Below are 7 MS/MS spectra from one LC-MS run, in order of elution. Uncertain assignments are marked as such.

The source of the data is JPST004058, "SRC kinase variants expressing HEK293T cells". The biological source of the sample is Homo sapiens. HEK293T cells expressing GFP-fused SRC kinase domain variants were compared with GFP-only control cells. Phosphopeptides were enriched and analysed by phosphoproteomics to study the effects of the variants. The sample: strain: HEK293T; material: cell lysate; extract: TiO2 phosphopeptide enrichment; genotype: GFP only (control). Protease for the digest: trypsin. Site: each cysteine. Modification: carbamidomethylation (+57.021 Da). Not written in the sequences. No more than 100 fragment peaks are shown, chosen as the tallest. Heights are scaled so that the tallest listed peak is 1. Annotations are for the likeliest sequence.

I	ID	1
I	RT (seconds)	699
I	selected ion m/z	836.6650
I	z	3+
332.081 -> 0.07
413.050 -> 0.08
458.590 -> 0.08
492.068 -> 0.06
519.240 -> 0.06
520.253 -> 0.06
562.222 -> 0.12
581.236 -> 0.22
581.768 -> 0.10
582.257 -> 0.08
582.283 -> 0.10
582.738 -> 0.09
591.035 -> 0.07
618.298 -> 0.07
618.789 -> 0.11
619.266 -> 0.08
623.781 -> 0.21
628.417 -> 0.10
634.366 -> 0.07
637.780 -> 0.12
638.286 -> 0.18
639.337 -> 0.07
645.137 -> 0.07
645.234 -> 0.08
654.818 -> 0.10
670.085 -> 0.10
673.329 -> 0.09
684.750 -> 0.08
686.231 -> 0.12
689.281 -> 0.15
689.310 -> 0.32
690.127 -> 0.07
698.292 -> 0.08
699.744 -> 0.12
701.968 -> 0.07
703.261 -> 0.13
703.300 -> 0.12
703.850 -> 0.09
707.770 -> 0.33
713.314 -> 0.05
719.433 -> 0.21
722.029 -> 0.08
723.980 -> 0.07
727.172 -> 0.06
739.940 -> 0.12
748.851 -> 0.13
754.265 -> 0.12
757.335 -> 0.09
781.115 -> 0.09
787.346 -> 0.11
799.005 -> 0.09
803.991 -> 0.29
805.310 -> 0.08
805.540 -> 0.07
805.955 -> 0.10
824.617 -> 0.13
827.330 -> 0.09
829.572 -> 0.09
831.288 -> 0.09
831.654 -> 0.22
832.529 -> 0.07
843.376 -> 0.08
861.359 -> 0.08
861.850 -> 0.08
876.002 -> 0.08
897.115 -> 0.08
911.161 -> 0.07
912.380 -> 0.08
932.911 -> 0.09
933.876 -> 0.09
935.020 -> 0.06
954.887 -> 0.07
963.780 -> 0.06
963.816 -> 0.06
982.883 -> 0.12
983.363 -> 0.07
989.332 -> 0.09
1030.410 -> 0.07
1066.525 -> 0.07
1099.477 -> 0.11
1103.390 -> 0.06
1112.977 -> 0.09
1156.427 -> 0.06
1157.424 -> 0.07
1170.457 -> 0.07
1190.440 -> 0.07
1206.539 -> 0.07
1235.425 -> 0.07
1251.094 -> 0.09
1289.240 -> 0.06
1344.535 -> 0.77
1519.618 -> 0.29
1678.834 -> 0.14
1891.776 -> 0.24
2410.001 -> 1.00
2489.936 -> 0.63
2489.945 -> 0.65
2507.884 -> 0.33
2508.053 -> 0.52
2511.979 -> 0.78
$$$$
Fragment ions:
519.240,y(4)
686.231,y(5) +S[Phospho]
989.332,y(8) +SDT
1103.390,y(9) +N
1156.427,y(19)++
719.433,b(6)
637.780,b(11)++
703.300,b(12)++ +M
1519.618,b(13) +N
861.359,b(15)++ +SD
689.310,y(6)-H3PO4
1891.776,b(17)-H3PO4
803.991,precursor-H3PO4+++
638.286,b(11)++ 13C
Likeliest peptide: PVTHRKSDAS[Phospho]DMNSDTS[Phospho]PSCR
Reliability: 50%
Alternative assignments: PVTHRKS[Phospho]DASDMNSDTS[Phospho]PSCR (prob. 30%)
Localization is not certain.

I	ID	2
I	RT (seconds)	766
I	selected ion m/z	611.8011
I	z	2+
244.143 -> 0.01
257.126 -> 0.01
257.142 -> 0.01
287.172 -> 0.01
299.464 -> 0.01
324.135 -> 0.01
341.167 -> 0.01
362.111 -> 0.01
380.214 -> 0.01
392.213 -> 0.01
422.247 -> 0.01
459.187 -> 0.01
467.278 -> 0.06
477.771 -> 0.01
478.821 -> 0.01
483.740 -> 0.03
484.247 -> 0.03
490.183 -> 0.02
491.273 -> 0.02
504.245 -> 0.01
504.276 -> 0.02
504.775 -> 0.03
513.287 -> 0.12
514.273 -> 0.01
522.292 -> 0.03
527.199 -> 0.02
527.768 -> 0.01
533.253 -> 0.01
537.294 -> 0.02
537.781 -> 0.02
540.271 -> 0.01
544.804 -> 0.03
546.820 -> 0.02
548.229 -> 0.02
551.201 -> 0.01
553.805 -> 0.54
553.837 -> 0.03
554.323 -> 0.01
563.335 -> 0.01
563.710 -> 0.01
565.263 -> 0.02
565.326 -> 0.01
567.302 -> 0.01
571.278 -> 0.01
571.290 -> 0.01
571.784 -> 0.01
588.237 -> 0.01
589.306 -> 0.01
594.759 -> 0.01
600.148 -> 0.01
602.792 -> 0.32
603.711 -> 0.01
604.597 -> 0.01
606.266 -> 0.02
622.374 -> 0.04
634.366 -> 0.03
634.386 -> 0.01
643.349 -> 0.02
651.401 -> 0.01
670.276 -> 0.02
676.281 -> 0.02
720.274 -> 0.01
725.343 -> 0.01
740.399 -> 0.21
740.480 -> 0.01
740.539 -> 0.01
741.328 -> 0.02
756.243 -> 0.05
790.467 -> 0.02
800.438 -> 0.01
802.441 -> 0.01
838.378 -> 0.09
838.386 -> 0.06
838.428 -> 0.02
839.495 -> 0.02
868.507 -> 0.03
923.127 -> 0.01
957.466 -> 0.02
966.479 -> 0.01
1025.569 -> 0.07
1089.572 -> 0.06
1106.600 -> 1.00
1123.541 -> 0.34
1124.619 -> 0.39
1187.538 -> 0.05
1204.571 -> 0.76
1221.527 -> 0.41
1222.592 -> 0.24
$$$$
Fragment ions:
527.199,y(4)
741.328,y(6) +TL
838.386,y(7) +P
966.479,y(8) +K
483.740,y(8)++
257.126,b(2) +QQ
643.349,y(6)-H3PO4
740.399,y(7)-H3PO4
868.507,y(8)-H3PO4
602.792,precursor-H2O++
1222.592,precursor
484.247,y(8)++ 13C
Likeliest peptide: QQKPTLS[Phospho]GQR
Reliability: 80%
Alternative assignments: QQKPT[Phospho]LSGQR (prob. 10%)
Localization is not certain.

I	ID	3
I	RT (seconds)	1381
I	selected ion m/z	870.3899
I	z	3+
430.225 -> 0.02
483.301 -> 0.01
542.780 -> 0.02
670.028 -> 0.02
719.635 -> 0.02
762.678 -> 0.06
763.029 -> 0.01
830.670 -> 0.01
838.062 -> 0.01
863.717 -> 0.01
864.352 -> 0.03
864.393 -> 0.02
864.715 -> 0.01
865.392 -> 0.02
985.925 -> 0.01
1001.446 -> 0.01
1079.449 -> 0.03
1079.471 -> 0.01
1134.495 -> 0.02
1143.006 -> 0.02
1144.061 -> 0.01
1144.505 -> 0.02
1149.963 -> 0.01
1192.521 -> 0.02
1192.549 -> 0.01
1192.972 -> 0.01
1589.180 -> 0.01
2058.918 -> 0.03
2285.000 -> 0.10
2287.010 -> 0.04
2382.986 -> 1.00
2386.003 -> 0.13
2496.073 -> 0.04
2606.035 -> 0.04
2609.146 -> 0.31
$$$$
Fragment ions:
985.925,y(16)++
2382.986,y(20)
2496.073,y(21) +L
1001.446,y(17)-H3PO4++
2058.918,y(18)-H3PO4
2285.000,y(20)-H3PO4
1143.006,y(20)-H3PO4++
864.393,precursor-H2O+++
864.715,precursor-NH3+++
2609.146,precursor
Likeliest peptide: LLPEGEETLESDDEKDEHTS[Phospho]KK
Reliability: 25%
Alternative assignments: LLPEGEETLESDDEKDEHT[Phospho]SKK (prob. 15%); LLPEGEETLES[Phospho]DDEKDEHTSKK (prob. 10%); LLPEGEET[Phospho]LESDDEKDEHTSKK (prob. 5%)
Localization is not certain.

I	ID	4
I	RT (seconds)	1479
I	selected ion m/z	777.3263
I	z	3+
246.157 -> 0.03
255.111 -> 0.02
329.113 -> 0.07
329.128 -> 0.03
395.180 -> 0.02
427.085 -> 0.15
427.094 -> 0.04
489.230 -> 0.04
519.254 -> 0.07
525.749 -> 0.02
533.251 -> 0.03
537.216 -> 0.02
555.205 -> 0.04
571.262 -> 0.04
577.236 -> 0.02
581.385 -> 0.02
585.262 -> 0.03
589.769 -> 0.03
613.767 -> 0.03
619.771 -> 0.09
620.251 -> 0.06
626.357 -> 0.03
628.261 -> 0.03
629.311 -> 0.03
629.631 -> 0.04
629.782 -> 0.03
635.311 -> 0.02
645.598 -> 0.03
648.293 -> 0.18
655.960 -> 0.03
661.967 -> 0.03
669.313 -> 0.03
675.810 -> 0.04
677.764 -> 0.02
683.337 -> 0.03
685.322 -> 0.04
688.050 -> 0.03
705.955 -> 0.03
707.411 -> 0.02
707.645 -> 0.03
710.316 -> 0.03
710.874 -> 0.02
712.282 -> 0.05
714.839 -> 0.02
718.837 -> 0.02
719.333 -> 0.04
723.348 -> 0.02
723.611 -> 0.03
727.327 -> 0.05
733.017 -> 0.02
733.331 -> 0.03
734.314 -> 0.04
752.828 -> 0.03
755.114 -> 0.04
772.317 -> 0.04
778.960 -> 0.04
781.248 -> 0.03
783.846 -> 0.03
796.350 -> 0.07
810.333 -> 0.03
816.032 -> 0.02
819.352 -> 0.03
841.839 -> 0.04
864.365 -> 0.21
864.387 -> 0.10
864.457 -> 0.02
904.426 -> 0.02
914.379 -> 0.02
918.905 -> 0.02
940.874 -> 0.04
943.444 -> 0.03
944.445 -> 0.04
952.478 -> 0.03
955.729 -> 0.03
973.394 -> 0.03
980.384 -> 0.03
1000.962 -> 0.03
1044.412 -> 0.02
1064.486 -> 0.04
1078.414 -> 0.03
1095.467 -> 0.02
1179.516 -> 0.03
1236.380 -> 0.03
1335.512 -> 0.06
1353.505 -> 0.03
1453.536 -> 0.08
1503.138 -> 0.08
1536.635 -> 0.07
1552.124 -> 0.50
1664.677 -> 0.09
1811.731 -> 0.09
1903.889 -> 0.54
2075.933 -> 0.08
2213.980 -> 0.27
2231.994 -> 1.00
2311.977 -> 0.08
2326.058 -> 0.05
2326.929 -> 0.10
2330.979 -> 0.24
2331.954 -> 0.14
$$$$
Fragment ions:
246.157,y(2) +AR
519.254,y(5) +SAD
648.293,y(6) +E
864.365,y(8) +SE
489.230,y(9)++ +L
1064.486,y(10) +S
1179.516,y(11) +D
718.837,y(13)++ +KE
1903.889,y(17)
2075.933,y(19) +GD
427.085,b(4)
781.248,b(7) +PEQ
1353.505,b(12)
841.839,b(15)++ +LSE
1811.731,b(16) +E
1078.414,b(20)++
710.316,y(13)-NH3++
943.444,y(17)-H2O++
1000.962,y(18)-H2O++
329.113,b(4)-H3PO4
555.205,b(6)-H3PO4
796.350,b(8)-H3PO4
1335.512,b(12)-H2O
1536.635,b(14)-NH3
1664.677,b(15)-H2O
940.874,b(17)-H2O++
Likeliest peptide: S[Phospho]SGDPEQIKEDSLSEESADAR
Reliability: 50%
Alternative assignments: SS[Phospho]GDPEQIKEDSLSEESADAR (prob. 50%)
Localization is not certain.

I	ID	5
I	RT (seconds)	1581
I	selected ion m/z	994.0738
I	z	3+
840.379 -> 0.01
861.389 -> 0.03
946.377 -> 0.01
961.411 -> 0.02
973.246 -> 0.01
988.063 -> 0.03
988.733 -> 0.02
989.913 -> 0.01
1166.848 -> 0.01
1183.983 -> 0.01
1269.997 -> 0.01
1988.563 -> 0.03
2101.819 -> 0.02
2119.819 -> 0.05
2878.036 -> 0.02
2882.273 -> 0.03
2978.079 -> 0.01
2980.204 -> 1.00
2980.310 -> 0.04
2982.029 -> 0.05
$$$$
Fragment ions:
861.389,y(8)
946.377,y(16)++
2119.819,b(20)
840.379,b(9)-H2O
2101.819,b(20)-H2O
961.411,precursor-H3PO4+++
988.063,precursor-H2O+++
2980.204,precursor
Likeliest peptide: ALEEGDGSVSGSS[Phospho]PRSDIS[Phospho]QPASQDGMR
Reliability: 25%
Alternative assignments: ALEEGDGSVSGSS[Phospho]PRS[Phospho]DISQPASQDGMR (prob. 20%); ALEEGDGSVSGSSPRS[Phospho]DIS[Phospho]QPASQDGMR (prob. 5%)
Localization is not certain.

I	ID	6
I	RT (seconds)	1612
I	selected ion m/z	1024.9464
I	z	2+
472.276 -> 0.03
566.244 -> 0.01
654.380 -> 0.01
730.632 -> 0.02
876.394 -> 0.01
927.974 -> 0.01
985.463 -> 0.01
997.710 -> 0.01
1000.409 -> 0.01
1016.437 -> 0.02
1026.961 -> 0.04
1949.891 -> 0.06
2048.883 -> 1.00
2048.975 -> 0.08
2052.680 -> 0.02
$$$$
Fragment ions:
472.276,b(4)
1016.437,precursor-NH3++
2048.883,precursor
Likeliest peptide: IKTELNSS[Phospho]AES[Phospho]EQPLDK
Reliability: 15%
Alternative assignments: IKTELNS[Phospho]SAES[Phospho]EQPLDK (prob. 15%); IKTELNS[Phospho]S[Phospho]AESEQPLDK (prob. 10%); IKT[Phospho]ELNSSAES[Phospho]EQPLDK (prob. 10%)
Localization is not certain.

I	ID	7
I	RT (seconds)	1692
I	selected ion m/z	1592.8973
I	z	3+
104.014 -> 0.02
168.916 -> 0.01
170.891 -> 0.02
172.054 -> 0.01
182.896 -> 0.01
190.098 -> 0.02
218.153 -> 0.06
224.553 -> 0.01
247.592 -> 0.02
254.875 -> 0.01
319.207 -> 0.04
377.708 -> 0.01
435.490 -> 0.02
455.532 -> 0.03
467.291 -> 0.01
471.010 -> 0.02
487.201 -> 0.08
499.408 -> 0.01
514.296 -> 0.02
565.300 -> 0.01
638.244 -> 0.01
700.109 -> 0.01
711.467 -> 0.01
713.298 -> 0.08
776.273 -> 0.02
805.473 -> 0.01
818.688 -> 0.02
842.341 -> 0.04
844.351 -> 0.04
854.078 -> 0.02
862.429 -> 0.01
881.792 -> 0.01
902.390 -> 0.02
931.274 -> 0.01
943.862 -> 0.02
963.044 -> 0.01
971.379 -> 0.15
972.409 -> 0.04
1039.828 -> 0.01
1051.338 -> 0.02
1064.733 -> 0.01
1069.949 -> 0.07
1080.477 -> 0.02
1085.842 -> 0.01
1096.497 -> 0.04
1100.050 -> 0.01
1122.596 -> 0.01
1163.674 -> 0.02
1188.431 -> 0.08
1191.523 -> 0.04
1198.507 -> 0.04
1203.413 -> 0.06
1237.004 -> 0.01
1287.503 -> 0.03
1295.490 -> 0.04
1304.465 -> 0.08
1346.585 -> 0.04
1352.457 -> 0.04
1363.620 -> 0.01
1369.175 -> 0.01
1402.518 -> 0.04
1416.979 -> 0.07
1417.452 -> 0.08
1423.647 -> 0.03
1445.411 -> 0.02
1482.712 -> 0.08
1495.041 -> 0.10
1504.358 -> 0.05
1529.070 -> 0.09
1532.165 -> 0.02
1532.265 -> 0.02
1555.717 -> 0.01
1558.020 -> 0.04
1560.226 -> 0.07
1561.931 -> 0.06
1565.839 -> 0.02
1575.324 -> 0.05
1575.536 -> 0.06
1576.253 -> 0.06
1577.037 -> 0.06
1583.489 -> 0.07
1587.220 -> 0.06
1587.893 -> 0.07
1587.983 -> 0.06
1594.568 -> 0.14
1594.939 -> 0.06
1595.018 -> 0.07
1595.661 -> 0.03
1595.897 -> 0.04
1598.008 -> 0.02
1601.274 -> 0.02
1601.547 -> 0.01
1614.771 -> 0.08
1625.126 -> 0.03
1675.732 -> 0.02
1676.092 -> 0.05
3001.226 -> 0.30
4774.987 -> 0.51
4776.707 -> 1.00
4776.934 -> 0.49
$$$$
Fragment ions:
218.153,y(2) +AK
1188.431,y(10)
1287.503,y(11) +V
1402.518,y(12) +D
1352.457,y(22)++
1416.979,y(23)++ +E
1575.536,y(26)++ +DTT
487.201,b(4)
713.298,b(6) +PE
842.341,b(7) +E
971.379,b(8) +E
1560.226,precursor-H3PO4+++
1587.220,precursor-NH3+++
4776.707,precursor
Likeliest peptide: VEEEPEEEPEETAEDTTEDT[Phospho]EQDEDEEMDVGTDEEEET[Phospho]AK
Reliability: 60%
Alternative assignments: VEEEPEEEPEETAEDT[Phospho]TEDTEQDEDEEMDVGTDEEEET[Phospho]AK (prob. 10%); VEEEPEEEPEETAEDTT[Phospho]EDTEQDEDEEMDVGTDEEEET[Phospho]AK (prob. 10%); VEEEPEEEPEETAEDTTEDT[Phospho]EQDEDEEMDVGT[Phospho]DEEEETAK (prob. 5%)
Localization is not certain.